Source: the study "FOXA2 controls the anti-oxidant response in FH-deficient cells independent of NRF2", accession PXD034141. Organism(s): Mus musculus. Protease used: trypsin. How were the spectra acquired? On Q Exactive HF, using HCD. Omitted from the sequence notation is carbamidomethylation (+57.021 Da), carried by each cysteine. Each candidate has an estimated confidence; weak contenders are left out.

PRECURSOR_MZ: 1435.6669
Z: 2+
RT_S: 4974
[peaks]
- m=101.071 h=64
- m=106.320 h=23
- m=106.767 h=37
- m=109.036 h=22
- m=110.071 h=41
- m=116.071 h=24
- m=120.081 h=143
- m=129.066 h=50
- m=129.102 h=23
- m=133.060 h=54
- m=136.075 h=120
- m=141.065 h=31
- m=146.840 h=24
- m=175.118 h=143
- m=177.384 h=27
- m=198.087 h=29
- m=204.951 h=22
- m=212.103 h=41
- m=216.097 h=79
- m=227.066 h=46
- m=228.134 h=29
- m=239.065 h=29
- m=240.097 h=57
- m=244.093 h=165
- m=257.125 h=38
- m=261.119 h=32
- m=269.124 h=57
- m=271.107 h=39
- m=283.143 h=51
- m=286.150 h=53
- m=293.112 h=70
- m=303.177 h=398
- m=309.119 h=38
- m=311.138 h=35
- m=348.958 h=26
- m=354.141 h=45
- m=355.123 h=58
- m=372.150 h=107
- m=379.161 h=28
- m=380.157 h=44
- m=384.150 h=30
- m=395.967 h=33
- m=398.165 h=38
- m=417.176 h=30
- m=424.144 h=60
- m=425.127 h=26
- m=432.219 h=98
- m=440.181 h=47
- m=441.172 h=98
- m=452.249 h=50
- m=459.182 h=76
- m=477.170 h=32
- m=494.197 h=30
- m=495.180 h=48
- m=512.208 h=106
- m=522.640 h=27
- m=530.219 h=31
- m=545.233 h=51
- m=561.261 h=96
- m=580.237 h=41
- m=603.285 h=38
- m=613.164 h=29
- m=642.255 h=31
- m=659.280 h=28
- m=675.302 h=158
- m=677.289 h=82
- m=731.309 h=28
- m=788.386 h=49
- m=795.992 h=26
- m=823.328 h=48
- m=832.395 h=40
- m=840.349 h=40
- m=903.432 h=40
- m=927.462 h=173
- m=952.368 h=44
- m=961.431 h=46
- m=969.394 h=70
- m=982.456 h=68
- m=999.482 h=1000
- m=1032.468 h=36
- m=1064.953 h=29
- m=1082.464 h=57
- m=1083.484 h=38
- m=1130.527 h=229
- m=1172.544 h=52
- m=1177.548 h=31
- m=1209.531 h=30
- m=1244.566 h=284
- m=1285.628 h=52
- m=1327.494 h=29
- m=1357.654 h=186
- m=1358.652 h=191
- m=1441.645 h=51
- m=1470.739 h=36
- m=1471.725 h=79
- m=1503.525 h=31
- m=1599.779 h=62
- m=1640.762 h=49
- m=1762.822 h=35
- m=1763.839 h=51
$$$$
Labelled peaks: 101.071: immonium Q, 120.081: immonium F, 136.075: immonium Y, 175.118: y1+, 198.087: QS-H2O internal, 212.103: PN internal, 216.097: QS internal, 228.134: LN internal, 244.093: DQ internal, 257.125: QQ internal, 283.143: FY-CO internal, 286.150: y2-NH3+, 293.112: YE internal, 303.177: y2+, 311.138: FY internal, 372.150: DQQ internal, 432.219: b3+, 440.181: FYE internal, 459.182: DQQS internal, 530.219: b4-NH3+, 561.261: y4+, 675.302: b5+, 788.386: y6+, 961.431: b8+, 982.456: y8-NH3+, 999.482: y8+, 1130.527: y9+, 1244.566: y10+, 1357.654: y11+, 1358.652: y11+ isotope, 1470.739: y12+, 1599.779: y13+, 1762.822: y14+, 1763.839: y14+ isotope
Potential peptides:
1. FNK(+42.01)DQQSAFYEILNMPNLNEEQR (confidence 0.70)
2. (+42.01)-FNKDQQSAFYEILNMPNLNEEQR (confidence 0.20)
Neutral mass: 2869.319 Da